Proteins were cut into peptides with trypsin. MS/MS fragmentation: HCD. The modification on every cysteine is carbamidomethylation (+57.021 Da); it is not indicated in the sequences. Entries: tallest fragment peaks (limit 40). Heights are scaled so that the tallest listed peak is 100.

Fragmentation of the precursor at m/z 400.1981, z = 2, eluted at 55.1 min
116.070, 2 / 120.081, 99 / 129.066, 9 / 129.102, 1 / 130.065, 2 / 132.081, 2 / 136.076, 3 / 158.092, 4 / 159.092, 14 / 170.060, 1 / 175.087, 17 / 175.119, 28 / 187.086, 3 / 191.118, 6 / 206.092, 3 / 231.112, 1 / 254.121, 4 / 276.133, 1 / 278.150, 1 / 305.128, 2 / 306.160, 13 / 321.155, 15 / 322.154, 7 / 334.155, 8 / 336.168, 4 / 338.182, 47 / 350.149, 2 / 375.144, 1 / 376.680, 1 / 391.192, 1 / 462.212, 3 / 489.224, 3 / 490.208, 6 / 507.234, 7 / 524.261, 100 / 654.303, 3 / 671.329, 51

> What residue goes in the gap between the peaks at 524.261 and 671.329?
Here the gap is 147.068, a match for phenylalanine (F) with its residue mass of 147.068.

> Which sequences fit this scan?
1. GAFWYR (confidence 0.90)

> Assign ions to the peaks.
175.119 is y1 +R, 338.182 is y2 +Y, 524.261 is y3 +W, 671.329 is y4 +F, 336.168 is y4++, 129.066 is b2 +GA, 276.133 is b3 +F, 462.212 is b4 +W, 158.092 is y1-NH3, 321.155 is y2-NH3, 507.234 is y3-NH3, 654.303 is y4-NH3, 391.192 is p-H2O++, 306.160 is internal FW-CO, 322.154 is internal WY-CO, 334.155 is internal FW, 350.149 is internal WY, 120.081 is immonium F, 136.076 is immonium Y, 159.092 is immonium W

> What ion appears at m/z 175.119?
m/z 175.119 corresponds to y1, i.e. the last residue (R), charge 1+.

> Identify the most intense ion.
mz=524.261; ion=y3; description=the last 3 residues (WYR), charge 1+